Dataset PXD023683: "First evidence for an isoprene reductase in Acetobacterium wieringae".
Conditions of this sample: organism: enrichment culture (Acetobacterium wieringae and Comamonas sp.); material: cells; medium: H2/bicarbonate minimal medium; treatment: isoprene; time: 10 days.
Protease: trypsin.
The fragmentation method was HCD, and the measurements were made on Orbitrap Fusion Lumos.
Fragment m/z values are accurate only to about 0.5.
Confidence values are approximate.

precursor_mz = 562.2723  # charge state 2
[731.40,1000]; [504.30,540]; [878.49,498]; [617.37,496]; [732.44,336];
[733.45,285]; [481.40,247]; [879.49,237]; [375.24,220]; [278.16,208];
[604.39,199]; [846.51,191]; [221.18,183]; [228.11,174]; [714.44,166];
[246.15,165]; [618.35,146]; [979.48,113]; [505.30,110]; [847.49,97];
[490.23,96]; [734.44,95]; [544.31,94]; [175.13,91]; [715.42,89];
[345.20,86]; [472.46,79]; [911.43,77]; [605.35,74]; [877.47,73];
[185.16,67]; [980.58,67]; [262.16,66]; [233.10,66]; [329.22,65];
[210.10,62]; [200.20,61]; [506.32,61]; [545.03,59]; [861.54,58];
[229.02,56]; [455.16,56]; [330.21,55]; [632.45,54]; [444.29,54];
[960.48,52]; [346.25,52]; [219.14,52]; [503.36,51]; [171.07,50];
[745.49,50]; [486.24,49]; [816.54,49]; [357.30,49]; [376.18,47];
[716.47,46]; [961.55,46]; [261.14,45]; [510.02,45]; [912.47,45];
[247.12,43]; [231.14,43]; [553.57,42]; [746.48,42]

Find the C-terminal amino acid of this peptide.
Arginine, i.e. R.

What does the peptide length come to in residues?
10 amino acid residues.

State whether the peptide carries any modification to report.
The answer is no.

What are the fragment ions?
175.13  y(1)
228.11  b(3)-H2O
246.15  b(3) or y(2)
375.24  y(3) or b(4)-H2O
481.40  y(8)-H2O 2+
486.24  y(4)-H2O
490.23  b(5)-NH3 or y(8) 2+
504.30  y(4)
505.30  y(4) isotope
617.37  y(5)
618.35  y(5) isotope
714.44  y(6)-NH3
715.42  y(6)-NH3 isotope
731.40  y(6)
732.44  y(6) isotope
878.49  y(7)
879.49  y(7) isotope
979.48  y(8)
980.58  y(8) isotope

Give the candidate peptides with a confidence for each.
GSTFNLEEAR (prob. 99%)

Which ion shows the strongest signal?
m/z 731.40 is y(6): the last 6 residues (NLEEAR), charge 1+.